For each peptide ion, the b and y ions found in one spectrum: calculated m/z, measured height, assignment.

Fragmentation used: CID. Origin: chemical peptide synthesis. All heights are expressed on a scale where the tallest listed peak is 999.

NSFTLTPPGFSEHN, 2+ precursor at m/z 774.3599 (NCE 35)
270.120 1 y2
349.151 21 b3
399.162 3 y3
442.698 1 y8^2+
450.198 19 b4
486.194 26 y4
493.222 1 y9^2+
563.282 44 b5
600.288 6 y11^2+
633.263 4 y5
664.330 272 b6
673.822 38 y12^2+
690.284 6 y6
708.333 15 b13^2+
717.338 9 y13^2+
761.383 10 b7
787.337 19 y7
858.436 1 b8
884.390 999 y8
915.457 5 b9
985.437 292 y9
1062.526 29 b10
1098.521 49 y10
1149.557 3 b11
1199.569 58 y11
1278.600 3 b12
1346.638 4 y12
1415.659 1 b13

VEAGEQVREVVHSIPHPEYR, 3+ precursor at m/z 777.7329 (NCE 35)
229.118 12 b2
234.116 8 y3^2+
282.642 12 y4^2+
338.182 145 y2
351.172 18 y5^2+
357.177 31 b4
399.698 66 y6^2+
435.227 51 b8^2+
456.240 39 y7^2+
467.225 41 y3
486.219 39 b5
499.756 42 y8^2+
549.283 108 b10^2+
564.278 165 y4
568.286 108 y9^2+
598.817 27 b11^2+
614.278 83 b6
617.820 43 y10^2+
667.347 334 b12^2+
667.354 334 y11^2+
710.863 424 b13^2+
713.346 406 b7
798.389 999 y6
859.460 27 y14^2+
869.448 37 b8
884.460 88 b16^2+
911.473 208 y7
923.490 71 y15^2+
997.508 300 b18^2+
998.490 221 b9
998.505 221 y8
1016.522 38 y17^2+
1052.040 207 y18^2+
1097.559 89 b10
1135.564 49 y9
1196.627 216 b11
1234.633 34 y10
1333.686 9 b12
1333.701 9 y11
1420.718 33 b13
1533.802 40 b14
1618.845 11 y13

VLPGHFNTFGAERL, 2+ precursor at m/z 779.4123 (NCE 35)
288.203 5 y2
310.213 1 b3
367.234 3 b4
383.206 1 b7^2+
397.214 1 y7^2+
417.246 3 y3
454.235 1 y8^2+
488.283 4 y4
504.293 8 b5
507.264 1 b9^2+
527.769 1 y9^2+
545.304 16 y5
571.293 1 b11^2+
596.299 51 y10^2+
624.810 6 y11^2+
635.814 3 b12^2+
651.361 12 b6
673.336 999 y12^2+
692.373 18 y6
713.865 50 b13^2+
729.878 27 y13^2+
765.404 9 b7
793.420 8 y7
866.452 3 b8
907.463 22 y8
1013.520 5 b9
1054.532 28 y9
1070.542 2 b10
1141.579 1 b11
1191.591 7 y10
1248.612 5 y11
1270.621 3 b12
1345.665 23 y12

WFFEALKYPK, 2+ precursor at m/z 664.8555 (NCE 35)
244.166 320 y2
334.155 197 b2
360.226 169 y6^2+
407.229 432 y3
481.223 138 b3
498.282 90 y8^2+
535.324 242 y4
543.276 135 b8^2+
571.816 396 y9^2+
591.803 282 b9^2+
610.266 26 b4
648.408 480 y5
681.303 135 b5
719.445 222 y6
794.387 225 b6
848.488 345 y7
922.482 201 b7
995.556 999 y8
1085.546 478 b8
1142.625 72 y9
1182.598 164 b9

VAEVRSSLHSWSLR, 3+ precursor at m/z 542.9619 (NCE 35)
171.113 16 b2
175.119 37 y1
188.121 1 y3^2+
278.166 4 b5^2+
281.161 9 y4^2+
288.203 16 y2
300.155 14 b3
324.677 6 y5^2+
365.198 4 b7^2+
375.235 48 y3
393.206 88 y6^2+
399.224 19 b4
421.740 19 b8^2+
490.270 211 b9^2+
493.264 12 y8^2+
533.786 349 b10^2+
536.780 999 y9^2+
555.325 6 b5
561.314 110 y4
614.831 20 y10^2+
642.357 19 b6
648.346 332 y5
664.365 104 y11^2+
670.341 22 b12^2+
726.883 31 b13^2+
728.886 314 y12^2+
729.389 314 b7
764.405 343 y13^2+
785.405 37 y6
842.473 196 b8
898.489 4 y7
979.532 6 b9
985.521 2 y8
1072.553 3 y9

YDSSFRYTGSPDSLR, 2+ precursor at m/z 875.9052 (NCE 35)
279.098 2 b2
288.203 3 y2
366.130 1 b3
366.188 1 y7^2+
375.235 139 y3
453.162 1 b4
460.201 1 b7^2+
490.262 3 y4
498.243 1 y9^2+
539.235 1 b9^2+
576.294 5 y10^2+
582.751 2 b10^2+
587.315 22 y5
600.230 2 b5
631.278 1 b11^2+
649.828 11 y11^2+
674.347 13 y6
693.344 12 y12^2+
731.368 30 y7
732.307 9 b13^2+
736.860 999 y13^2+
756.331 19 b6
788.849 3 b14^2+
794.374 9 y14^2+
832.416 35 y8
919.394 6 b7
995.479 54 y9
1020.442 7 b8
1077.464 9 b9
1151.580 1 y10
1164.496 27 b10
1261.548 2 b11
1298.649 8 y11
1376.575 163 b12
1463.607 7 b13
1472.713 1 y13
1576.691 16 b14

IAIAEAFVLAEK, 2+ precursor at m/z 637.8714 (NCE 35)
185.128 89 b2
276.155 92 y2
298.213 124 b3
347.193 586 y3
369.250 140 b4
389.229 48 y7^2+
460.277 533 y4
489.269 29 y9^2+
498.292 204 b5
545.811 698 y10^2+
559.345 373 y5
569.329 348 b6
581.329 211 y11^2+
706.413 607 y6
716.398 167 b7
777.451 707 y7
815.466 483 b8
906.493 830 y8
928.550 596 b9
977.530 999 y9
999.587 150 b10
1090.614 798 y10
1128.630 223 b11
1161.651 89 y11

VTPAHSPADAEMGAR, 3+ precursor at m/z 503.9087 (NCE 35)
152.092 1 y3^2+
175.119 8 y1
201.123 134 b2
217.613 7 y4^2+
246.156 6 y2
282.134 5 y5^2+
297.156 2 b6^2+
298.176 3 b3
303.178 63 y3
317.652 11 y6^2+
369.213 3 b4
375.166 14 y7^2+
381.201 15 b8^2+
410.685 9 y8^2+
434.218 79 y4
438.714 50 b9^2+
459.211 26 y9^2+
474.233 32 b10^2+
502.727 1 y10^2+
538.754 95 b11^2+
563.261 48 y5
571.256 14 y11^2+
593.304 12 b6
604.274 53 b12^2+
606.775 7 y12^2+
632.785 11 b13^2+
634.298 49 y6
655.301 999 y13^2+
668.304 12 b14^2+
690.357 9 b7
705.825 26 y14^2+
749.325 18 y7
761.394 6 b8
820.362 5 y8
876.421 13 b9
917.415 4 y9
947.458 4 b10
1004.447 2 y10
1076.501 3 b11
1212.543 1 y12

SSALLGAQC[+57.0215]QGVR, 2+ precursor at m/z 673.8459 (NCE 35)
246.108 36 b3
274.187 18 y2
331.209 137 y3
359.193 107 b4
374.182 2 y6^2+
409.701 13 y7^2+
438.211 4 y8^2+
459.267 77 y4
472.277 255 b5
494.753 47 y9^2+
529.298 44 b6
551.295 91 y10^2+
586.814 59 y11^2+
600.335 104 b7
619.298 229 y5
630.330 4 y12^2+
728.394 82 b8
747.357 238 y6
818.394 176 y7
875.415 999 y8
888.424 46 b9
988.499 235 y9
1016.483 86 b10
1073.504 23 b11
1101.583 13 y10
1172.573 122 b12
1172.620 122 y11